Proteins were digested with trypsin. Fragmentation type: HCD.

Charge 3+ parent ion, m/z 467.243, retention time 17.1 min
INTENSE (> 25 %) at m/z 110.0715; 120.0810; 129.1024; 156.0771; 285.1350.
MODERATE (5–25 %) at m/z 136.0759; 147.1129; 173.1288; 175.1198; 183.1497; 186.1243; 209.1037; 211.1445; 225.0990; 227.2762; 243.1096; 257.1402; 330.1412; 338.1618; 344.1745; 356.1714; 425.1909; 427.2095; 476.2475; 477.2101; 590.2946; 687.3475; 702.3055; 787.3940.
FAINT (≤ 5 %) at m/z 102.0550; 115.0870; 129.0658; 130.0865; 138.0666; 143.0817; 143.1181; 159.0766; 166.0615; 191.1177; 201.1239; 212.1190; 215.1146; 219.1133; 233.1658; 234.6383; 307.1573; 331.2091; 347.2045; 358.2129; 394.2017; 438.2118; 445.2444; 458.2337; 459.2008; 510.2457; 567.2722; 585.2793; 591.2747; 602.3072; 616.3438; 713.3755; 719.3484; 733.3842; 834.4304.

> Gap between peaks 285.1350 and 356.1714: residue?
Subtraction gives 71.0364, which matches the residue mass of alanine (A) (71.0371).

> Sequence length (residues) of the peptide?
13 residues long.

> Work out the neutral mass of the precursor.
(m/z − 1.00728) × 3 = 1398.707 Da.

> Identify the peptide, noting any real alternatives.
HFAATGKPLFSSH, 99%

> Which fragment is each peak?
y1 (156.0771) | y2 (243.1096) | y3 (330.1412) | y4 (477.2101) | y5 (590.2946) | y6 (687.3475) | y6^2 (344.1745) | b2 (285.1350) | b3 (356.1714) | b4 (427.2095) | b6 (585.2793) | b7 (713.3755) | y1-H2O (138.0666) | y2-H2O (225.0990) | y4-H2O (459.2008) | b3-H2O (338.1618) | b5-H2O (510.2457) | b6-H2O (567.2722) | a2 (257.1402) | internal-AA-CO (115.0870) | internal-AA (143.0817) | internal-TG (159.0766) | internal-PL-CO (183.1497) | internal-GK (186.1243) | internal-FA-CO (191.1177) | internal-PL (211.1445) | internal-FA (219.1133) | internal-PLF (358.2129) | internal-PLFS (445.2444) | immonium H (110.0715) | immonium F (120.0810)

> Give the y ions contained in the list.
y1, y2, y3, y4, y5 and y6.